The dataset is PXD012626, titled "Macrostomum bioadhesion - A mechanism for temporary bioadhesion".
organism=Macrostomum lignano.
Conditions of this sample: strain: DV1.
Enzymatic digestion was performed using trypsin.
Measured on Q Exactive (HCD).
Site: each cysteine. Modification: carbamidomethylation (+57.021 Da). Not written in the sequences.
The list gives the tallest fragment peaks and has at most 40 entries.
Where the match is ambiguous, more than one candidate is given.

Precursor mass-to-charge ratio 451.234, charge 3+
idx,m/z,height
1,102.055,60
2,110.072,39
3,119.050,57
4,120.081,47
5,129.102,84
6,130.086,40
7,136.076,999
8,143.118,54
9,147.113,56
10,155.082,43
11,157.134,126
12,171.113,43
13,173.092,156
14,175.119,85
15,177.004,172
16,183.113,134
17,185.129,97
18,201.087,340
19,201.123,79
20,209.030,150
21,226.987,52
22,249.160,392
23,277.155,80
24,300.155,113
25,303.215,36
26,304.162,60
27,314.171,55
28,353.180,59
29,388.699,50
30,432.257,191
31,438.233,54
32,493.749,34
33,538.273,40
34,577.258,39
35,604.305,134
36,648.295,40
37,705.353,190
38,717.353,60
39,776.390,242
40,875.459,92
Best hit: YLAEVATGDERK - 99%
Theoretical neutral mass: 1350.6779 Da
Matched intensity: 79%
Bond coverage: 8 of 11
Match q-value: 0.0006
Order not shown by the fragments: Y1-L2, A3-E4, G8-D9
Peak identities:
  136.076 immonium Y
  249.160 a(2)
  201.087 AE internal
  776.390 y(7)
  432.257 y(3)
  705.353 y(6)
  173.092 AT internal
  604.305 y(5)
  157.134 LA-CO internal
  300.155 AEV internal
  185.129 LA internal
  875.459 y(8)
  129.102 y(1)-H2O
  277.155 b(2)
  102.055 immonium E
  353.180 y(6)++
  147.113 y(1)
  314.171 LAE internal
  143.118 VA-CO internal
  438.233 y(8)++
  388.699 y(7)++
  171.113 VA internal
  155.082 AT-H2O internal
  130.086 y(1)-NH3
  538.273 y(10)++
  303.215 y(2)
  493.749 y(9)-H2O++